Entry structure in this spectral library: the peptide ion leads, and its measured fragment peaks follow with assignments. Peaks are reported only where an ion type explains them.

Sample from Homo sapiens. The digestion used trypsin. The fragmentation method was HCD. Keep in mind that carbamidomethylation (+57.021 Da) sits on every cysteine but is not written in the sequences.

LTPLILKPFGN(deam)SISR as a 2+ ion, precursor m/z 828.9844
120.081 [27] [imm. F];
175.118 [10] [y1];
187.143 [9] [a2];
197.128 [3] [b2-H2O];
215.138 [9] [b2];
245.125 [2] [y2-NH3];
262.149 [2] [y2];
294.179 [17] [b3-H2O];
312.190 [10] [b3];
324.227 [62] [int. PLI];
397.280 [12] [a4];
407.261 [2] [b4-H2O];
417.173 [2] [int. PFGN(deam)];
425.274 [20] [b4];
437.310 [13] [int. PLIL];
462.265 [82] [y4];
510.361 [2] [a5];
520.345 [2] [b5-H2O];
538.357 [8] [b5];
559.279 [3] [y5-H2O];
565.405 [3] [int. PLILK];
577.291 [4] [y5];
721.921 [8] [y13++];
860.425 [3] [y8-H2O];
861.408 [3] [y8-NH3];
878.431 [100] [y8];
988.507 [3] [y9-H2O];
1006.527 [23] [y9];
1007.533 [23] [y9 isotope];
1119.612 [21] [y10];
1120.610 [22] [y10 isotope];
1232.684 [8] [y11];
1442.837 [3] [y13]
Posterior probability: 0.99

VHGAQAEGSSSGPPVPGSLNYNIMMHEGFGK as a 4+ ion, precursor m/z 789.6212
237.135 [12] [b2];
242.114 [8] [int. SGP];
252.134 [10] [int. GPP];
294.183 [16] [int. PPV];
351.204 [4] [y3];
365.195 [3] [b4];
375.680 [4] [b8++];
408.224 [13] [y4];
453.707 [3] [b10-H2O++];
469.240 [3] [int. PGSLN];
493.251 [13] [b5];
537.270 [10] [y5];
564.291 [15] [b6];
598.950 [4] [y16+++];
631.795 [5] [b14++];
674.324 [19] [y6];
693.331 [24] [b7];
696.676 [19] [y19+++];
750.349 [21] [b8];
805.362 [21] [y7];
819.375 [27] [b9-H2O];
837.380 [24] [b9];
849.401 [3] [y15++];
888.920 [4] [y16-H2O++];
889.408 [13] [y16-NH3++];
897.918 [100] [y16++];
906.420 [4] [b10-H2O];
924.416 [4] [b10];
936.407 [31] [y8];
947.460 [3] [y17++];
983.450 [4] [a11];
993.433 [4] [b11-H2O];
994.422 [4] [b11-NH3];
995.968 [15] [y18++];
1011.453 [9] [b11];
1032.455 [10] [y9-NH3];
1044.505 [34] [y19++];
1049.483 [8] [y9];
1050.464 [31] [b12-H2O];
1068.473 [43] [b12];
1163.537 [13] [y10];
1326.594 [13] [y11];
1361.633 [4] [b15];
1440.643 [11] [y12];
1553.727 [4] [y13];
1794.817 [25] [y16]
Posterior probability: 0.99

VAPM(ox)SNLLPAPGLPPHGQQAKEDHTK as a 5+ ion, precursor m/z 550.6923
129.103 [5] [y1-H2O];
130.087 [3] [y1-NH3];
141.103 [29] [int. AP-CO];
143.119 [6] [a2];
147.114 [9] [y1];
155.083 [31] [int. PG];
169.099 [27] [int. AP];
171.114 [5] [b2];
200.105 [9] [int. QA];
240.173 [5] [a3];
245.097 [9] [int. PM(ox)];
248.163 [4] [y2];
258.145 [4] [int. KE];
268.168 [17] [b3];
332.130 [5] [int. PM(ox)S];
365.224 [5] [int. PGLP];
367.212 [4] [y3-H2O];
385.224 [8] [y3];
446.175 [13] [int. PM(ox)SN];
491.583 [17] [y13+++];
559.259 [22] [int. PM(ox)SNL];
571.287 [7] [y10++];
580.637 [100] [y16+++];
598.266 [4] [b6-H2O];
604.316 [6] [y17+++];
616.282 [11] [b6];
636.666 [6] [y18+++];
639.819 [10] [y11++];
665.365 [3] [b7-CH4SO];
672.349 [5] [int. PM(ox)SNLL];
688.345 [12] [y12++];
701.372 [5] [a7];
711.360 [6] [b7-H2O];
712.341 [18] [b7-NH3];
727.866 [18] [y13-H2O++];
728.366 [18] [y13-H2O++ isotope];
729.367 [44] [b7];
736.872 [97] [y13++];
793.416 [6] [y14++];
821.926 [14] [y15++];
842.447 [5] [b8];
861.453 [10] [y16-H2O++];
870.452 [58] [y16++];
905.974 [3] [y17++];
906.475 [5] [y17++ isotope];
1141.572 [4] [y10]
Posterior probability: 0.99

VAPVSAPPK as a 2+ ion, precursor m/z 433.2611
129.102 [17] [y1-H2O];
130.086 [5] [y1-NH3];
143.118 [17] [a2];
147.112 [6] [y1];
169.133 [28] [int. PV-CO];
171.113 [16] [b2];
197.128 [14] [int. PV];
226.154 [3] [y2-H2O];
244.165 [5] [y2];
268.164 [1] [b3];
284.159 [1] [int. PVS];
323.206 [2] [y3-H2O];
339.201 [5] [y7-H2O++];
341.218 [46] [y3];
348.208 [100] [y7++];
355.195 [5] [int. APVS];
383.724 [4] [y8++];
412.253 [5] [y4];
452.248 [5] [int. PVSAP];
499.287 [48] [y5];
598.356 [17] [y6];
695.410 [38] [y7];
766.442 [2] [y8]
Posterior probability: 0.99

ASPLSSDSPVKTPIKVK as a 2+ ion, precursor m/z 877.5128
129.104 [100] [y1-H2O];
130.089 [8] [y1-NH3];
147.116 [13] [y1];
228.173 [11] [y2-H2O];
238.122 [17] [b3-H2O];
246.185 [13] [y2];
256.135 [10] [b3];
298.180 [48] [int. SPL];
369.223 [42] [b4];
374.283 [19] [y3];
385.214 [11] [int. SPLS];
500.242 [49] [int. PLSSD];
584.418 [48] [y5];
685.472 [23] [y6];
798.485 [47] [y15++];
1009.693 [48] [y9];
1096.721 [41] [y10];
1298.783 [19] [y12];
1380.754 [19] [b14];
1381.752 [19] [b14 isotope];
1385.799 [25] [y13]
Posterior probability: 0.99